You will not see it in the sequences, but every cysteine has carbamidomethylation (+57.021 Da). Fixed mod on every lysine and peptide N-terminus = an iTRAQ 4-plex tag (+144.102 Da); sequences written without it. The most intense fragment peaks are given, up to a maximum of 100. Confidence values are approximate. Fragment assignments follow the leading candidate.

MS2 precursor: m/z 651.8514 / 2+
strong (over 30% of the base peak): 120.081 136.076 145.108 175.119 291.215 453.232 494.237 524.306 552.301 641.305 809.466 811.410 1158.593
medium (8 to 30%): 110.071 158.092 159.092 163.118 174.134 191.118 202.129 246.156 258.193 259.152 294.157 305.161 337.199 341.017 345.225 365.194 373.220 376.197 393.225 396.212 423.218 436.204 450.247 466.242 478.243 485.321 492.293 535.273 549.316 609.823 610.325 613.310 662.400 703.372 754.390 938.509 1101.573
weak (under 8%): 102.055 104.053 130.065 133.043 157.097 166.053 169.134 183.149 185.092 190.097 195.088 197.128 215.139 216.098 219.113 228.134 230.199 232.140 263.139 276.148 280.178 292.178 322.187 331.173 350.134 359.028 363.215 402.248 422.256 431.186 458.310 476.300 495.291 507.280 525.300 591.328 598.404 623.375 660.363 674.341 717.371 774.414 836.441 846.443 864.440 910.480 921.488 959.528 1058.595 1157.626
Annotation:
175.119 → y1
120.081 → imm. F
494.237 → b3
809.466 → y7
136.076 → imm. Y
145.108 → whole tag
811.410 → b6
641.305 → b4
549.316 → y5
202.129 → b1
1101.573 → y9
938.509 → y8
662.400 → y6
365.194 → b2
613.310 → a4
337.199 → a2
174.134 → a1
158.092 → y1-NH3
466.242 → a3
393.225 → y3
305.161 → y2-NH3
754.390 → b5
376.197 → y3-NH3
492.293 → y4
322.187 → y2
228.134 → internal GVA
910.480 → b7
102.055 → imm. E
921.488 → y8-NH3
Putative peptide: GYEFLGVAFR
Confidence: very strong
Also possible: none close
Molecular formula: C60[13C]3H91N14[15N]O15
Theoretical neutral mass: 1301.6890 Da
Error: -0.6 ppm
Source protein: F-box/SPRY domain-containing protein 1 (Fbxo45, Q8K3B1)
Taxon: Mus musculus
Order taken from the database: none

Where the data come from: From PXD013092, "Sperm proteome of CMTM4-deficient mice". The sample material stems from Mus musculus. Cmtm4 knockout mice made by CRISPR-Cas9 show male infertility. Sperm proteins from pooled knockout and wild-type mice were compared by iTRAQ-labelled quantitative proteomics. Conditions of this sample: material: sperm; itraq mix: Cmtm4 knockout and wild type. The peptides result from digestion with trypsin. The data come from Q Exactive.